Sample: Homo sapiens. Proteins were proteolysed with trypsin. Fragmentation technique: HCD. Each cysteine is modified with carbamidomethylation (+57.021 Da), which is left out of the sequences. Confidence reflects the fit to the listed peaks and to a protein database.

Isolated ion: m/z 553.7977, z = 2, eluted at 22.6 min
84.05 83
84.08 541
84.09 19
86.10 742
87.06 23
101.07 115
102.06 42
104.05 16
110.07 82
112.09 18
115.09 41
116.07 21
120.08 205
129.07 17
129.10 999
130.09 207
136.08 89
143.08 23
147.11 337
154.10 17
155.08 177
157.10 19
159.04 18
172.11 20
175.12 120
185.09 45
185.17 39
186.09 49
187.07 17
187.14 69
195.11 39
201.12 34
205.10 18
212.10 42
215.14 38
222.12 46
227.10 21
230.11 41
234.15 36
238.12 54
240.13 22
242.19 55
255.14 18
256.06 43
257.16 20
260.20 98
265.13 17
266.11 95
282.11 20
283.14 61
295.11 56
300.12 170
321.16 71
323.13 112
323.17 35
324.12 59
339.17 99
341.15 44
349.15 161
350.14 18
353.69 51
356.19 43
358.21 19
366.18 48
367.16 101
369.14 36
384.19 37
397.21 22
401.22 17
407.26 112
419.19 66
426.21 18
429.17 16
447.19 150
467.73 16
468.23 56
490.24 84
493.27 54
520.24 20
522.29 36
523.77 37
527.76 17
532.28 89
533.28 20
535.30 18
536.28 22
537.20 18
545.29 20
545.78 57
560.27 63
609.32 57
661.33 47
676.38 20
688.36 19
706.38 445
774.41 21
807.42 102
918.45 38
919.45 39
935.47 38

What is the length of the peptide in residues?
It contains 9 residues.

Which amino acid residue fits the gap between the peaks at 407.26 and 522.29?
Between the peaks lies a gap of 115.03, matching aspartate (D), for which the residue mass is 115.03.

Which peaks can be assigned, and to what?
84.05,imm(Q-NH3)
84.08,imm(K-NH3)
86.10,imm(L/I)
101.07,imm(Q)
120.08,imm(F)
129.10,y1-H2O
130.09,y1-NH3
147.11,y1
172.11,b1
242.19,y2-H2O
260.20,y2
282.11,int. PSD-H2O
283.14,b2-NH3
300.12,int. PSD
353.69,y6++
384.19,b3-NH3
401.22,b3
407.26,y3
447.19,int. PSDF
522.29,y4
560.27,int. PSDFL
609.32,y5
688.36,y6-H2O
706.38,y6
807.42,y7
918.45,y8-NH3
919.45,y8-NH3 iso1

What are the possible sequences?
{"[+43.0058]-KQTPSDFLK": "high"}

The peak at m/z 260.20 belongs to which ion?
Peak at m/z 260.20, assigned y2: the last 2 residues (LK), charge 1+.